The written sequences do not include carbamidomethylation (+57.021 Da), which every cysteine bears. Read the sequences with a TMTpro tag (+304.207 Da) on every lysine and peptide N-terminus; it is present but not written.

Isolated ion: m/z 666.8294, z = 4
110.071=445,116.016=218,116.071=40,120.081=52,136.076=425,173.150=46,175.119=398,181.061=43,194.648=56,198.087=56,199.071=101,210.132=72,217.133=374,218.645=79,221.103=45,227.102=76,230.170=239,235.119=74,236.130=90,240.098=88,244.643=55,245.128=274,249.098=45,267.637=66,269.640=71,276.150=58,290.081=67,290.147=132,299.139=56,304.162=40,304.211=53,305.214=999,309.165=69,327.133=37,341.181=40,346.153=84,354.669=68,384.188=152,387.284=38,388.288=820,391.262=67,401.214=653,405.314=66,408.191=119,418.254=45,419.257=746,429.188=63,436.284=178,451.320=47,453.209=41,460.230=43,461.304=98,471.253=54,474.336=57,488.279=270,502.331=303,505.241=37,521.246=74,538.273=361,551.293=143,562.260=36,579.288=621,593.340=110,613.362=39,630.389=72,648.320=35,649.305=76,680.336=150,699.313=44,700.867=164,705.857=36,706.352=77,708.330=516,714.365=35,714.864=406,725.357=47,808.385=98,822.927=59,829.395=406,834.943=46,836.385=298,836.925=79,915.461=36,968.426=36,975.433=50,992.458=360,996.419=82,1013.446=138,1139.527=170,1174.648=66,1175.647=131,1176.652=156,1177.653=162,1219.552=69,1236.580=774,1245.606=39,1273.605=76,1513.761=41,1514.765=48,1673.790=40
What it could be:
- NCEQCKPFYYQHPER (high, 99%)
Formula: C105[13C]14H176N28[15N]4O33S2
Monoisotopic mass: 2663.2870 Da
Precursor error: +0.6 ppm
Protein match: Laminin subunit beta-1 (LAMB1, P07942)
Residues: 373-387
Precursor neutral mass: 2663.288 Da
Assignments: 110.071 [imm H] | 120.081 [imm F] | 136.076 [imm Y] | 175.119 [y1] | 217.133 [internal PF-CO] | 227.102 [internal PE] | 235.119 [internal HP] | 245.128 [internal PF] | 269.640 [y4^2+] | 290.081 [internal CE] | 299.139 [internal YY-CO] | 304.162 [y2] | 305.214 [intact tag] | 327.133 [internal YY] | 384.188 [y3-NH3] | 391.262 [a1] | 401.214 [y3] | 408.191 [internal PFY] | 419.257 [b1] | 429.188 [internal YQH] | 521.246 [y4-NH3] | 538.273 [y4] | 551.293 [a2] | 562.260 [b2-NH3] | 579.288 [b2] | 593.340 [internal CK] | 648.320 [y5-H2O] | 649.305 [y5-NH3] | 680.336 [a3] | 699.313 [internal PFYYQ] | 705.857 [b6-H2O^2+] | 706.352 [b6-NH3^2+] | 708.330 [b3] | 714.864 [b6^2+] | 829.395 [y6] | 834.943 [y10^2+] | 836.385 [b4] | 836.925 [b8^2+] | 968.426 [a5] | 975.433 [y7-NH3] | 992.458 [y7] | 996.419 [b5] | 1139.527 [y8] | 1219.552 [y9-NH3] | 1236.580 [y9]

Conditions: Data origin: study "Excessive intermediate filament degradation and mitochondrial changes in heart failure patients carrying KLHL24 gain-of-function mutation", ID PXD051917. This sample is of Homo sapiens origin. Cardiomyocytes were lysed in SDS, reduced, alkylated, digested with trypsin, labelled with TMTpro, pooled and split into 20 high-pH fractions. FFPE heart tissue was digested label-free. Both were run on nanoLC C18 with Orbitrap Exploris 480 DDA. Cleavage enzyme: trypsin. Which instrument and fragmentation? Orbitrap Exploris 480 and HCD.